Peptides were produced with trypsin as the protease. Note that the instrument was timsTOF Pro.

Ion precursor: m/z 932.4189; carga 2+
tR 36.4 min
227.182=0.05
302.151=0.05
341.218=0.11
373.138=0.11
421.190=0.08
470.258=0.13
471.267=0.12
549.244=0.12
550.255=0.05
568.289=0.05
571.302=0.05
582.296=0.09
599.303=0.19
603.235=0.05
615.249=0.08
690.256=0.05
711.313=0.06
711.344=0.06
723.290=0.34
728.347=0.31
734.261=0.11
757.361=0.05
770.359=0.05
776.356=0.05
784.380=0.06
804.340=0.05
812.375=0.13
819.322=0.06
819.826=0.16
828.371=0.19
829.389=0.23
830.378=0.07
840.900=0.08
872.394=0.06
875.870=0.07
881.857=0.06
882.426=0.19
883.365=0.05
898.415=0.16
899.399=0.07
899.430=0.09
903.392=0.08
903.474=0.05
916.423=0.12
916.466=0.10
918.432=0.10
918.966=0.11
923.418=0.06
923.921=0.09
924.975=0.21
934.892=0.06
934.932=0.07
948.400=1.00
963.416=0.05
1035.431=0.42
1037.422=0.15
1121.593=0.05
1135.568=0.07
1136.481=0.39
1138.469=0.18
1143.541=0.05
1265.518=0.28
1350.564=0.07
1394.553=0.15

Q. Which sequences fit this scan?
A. ILNEEETSPQC(pam)QMDR, probability 0.99

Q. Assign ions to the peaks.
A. b3+ (341.218); y3+ (421.190); b4+ (470.258); y4+ (549.244); b5+ (599.303); b6-NH3+ (711.313); y5+ (723.290); b6+ (728.347); b7-NH3+ (812.375); y13++ (819.322); b7+ (829.389); y14++ (875.870); b8-H2O+ (898.415); b8-NH3+ (899.399); b8+ (916.423); parent-H2O++ (923.418); parent-H2O++ isotope (923.921); y7+ (948.400); y8+ (1035.431); y9+ (1136.481); y10+ (1265.518); y11+ (1394.553)

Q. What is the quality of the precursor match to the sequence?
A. Error +5.0 ppm vs. calculated m/z 932.4142.